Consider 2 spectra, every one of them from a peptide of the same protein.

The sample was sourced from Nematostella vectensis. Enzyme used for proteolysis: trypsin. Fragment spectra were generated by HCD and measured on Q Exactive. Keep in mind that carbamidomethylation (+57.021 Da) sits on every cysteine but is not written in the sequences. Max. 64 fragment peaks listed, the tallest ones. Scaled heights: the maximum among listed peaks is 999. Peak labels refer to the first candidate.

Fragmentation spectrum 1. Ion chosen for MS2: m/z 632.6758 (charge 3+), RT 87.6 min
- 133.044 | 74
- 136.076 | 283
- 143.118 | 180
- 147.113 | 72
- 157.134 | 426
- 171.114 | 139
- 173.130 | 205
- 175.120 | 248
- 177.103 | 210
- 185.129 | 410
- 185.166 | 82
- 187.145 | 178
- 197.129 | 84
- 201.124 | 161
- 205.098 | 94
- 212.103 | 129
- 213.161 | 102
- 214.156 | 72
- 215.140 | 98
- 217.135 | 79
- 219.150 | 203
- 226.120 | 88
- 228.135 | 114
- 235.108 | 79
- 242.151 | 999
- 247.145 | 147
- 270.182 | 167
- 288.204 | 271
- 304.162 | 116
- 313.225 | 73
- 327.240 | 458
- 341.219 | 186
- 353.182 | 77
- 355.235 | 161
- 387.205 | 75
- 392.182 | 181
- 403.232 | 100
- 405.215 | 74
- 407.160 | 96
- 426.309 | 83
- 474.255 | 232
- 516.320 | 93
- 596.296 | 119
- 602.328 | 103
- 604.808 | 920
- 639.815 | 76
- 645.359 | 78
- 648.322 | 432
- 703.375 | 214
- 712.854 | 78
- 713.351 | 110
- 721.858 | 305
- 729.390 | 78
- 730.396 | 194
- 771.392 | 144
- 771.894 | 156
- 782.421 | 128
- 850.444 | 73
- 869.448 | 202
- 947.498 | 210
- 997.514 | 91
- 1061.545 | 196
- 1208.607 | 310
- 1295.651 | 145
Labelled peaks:
175.120	y1 +R
304.162	y2 +E
403.232	y3 +V
516.320	y4 +L
645.359	y5 +E
782.421	y6 +H
869.448	y7 +S
997.514	y8 +Q
1208.607	y10 +PN
604.808	y10^2+
648.322	y11^2+ +S
721.858	y12^2+ +F
771.392	y13^2+ +V
185.129	b2 +LA
242.151	b3 +G
355.235	b4 +L
596.296	y10-NH3^2+
639.815	y11-NH3^2+
712.854	y12-H2O^2+
713.351	y12-NH3^2+
157.134	a2
214.156	a3
327.240	a4
143.118	internal-GL-CO
171.114	internal-GL
185.166	internal-LV-CO
212.103	internal-PN
213.161	internal-LV
219.150	internal-VF-CO
235.108	internal-FS
247.145	internal-VF
270.182	internal-GLV
341.219	internal-AGLV
771.894	y13^2+ isotope
Best hit: LAGLVFSPNQSHELVER
Assignment confidence: 0.99
Alternatives: none

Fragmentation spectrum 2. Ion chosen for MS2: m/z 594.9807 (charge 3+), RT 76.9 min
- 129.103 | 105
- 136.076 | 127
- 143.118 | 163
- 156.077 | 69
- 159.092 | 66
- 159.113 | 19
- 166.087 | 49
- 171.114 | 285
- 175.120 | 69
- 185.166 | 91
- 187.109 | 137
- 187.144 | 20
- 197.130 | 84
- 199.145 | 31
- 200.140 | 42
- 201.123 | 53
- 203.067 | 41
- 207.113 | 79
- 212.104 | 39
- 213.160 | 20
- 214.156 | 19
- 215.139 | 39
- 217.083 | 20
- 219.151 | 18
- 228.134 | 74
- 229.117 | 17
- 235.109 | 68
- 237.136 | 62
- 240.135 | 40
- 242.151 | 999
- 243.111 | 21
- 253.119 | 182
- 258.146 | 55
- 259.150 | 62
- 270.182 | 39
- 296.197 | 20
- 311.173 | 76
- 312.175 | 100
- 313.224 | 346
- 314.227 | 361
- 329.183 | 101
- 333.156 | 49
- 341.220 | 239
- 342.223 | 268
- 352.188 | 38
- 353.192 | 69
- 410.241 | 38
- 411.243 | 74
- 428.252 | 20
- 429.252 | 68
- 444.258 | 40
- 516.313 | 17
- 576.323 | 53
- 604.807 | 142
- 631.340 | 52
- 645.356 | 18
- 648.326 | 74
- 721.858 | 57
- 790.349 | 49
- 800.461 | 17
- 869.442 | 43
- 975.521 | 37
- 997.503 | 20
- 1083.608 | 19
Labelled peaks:
175.120	y1 +R
516.313	y4 +LVE
645.356	y5 +E
869.442	y7 +SH
997.503	y8 +Q
604.807	y10^2+ +PN
648.326	y11^2+ +S
721.858	y12^2+ +F
242.151	b3 +AGL
341.220	b4 +V
214.156	a3
313.224	a4
270.182	internal-GLV
Best hit: AGLVFSPNQSHELVER
Assignment confidence: 0.99
Alternatives: none

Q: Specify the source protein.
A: FERM domain-containing protein (NEMVEDRAFT_v1g21807, A7SJJ3).

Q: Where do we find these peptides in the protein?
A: LAGLVFSPNQSHELVER (124-140), AGLVFSPNQSHELVER (125-140).

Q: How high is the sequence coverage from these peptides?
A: Residues covered: 17; residues in the protein: 316; coverage: 5%.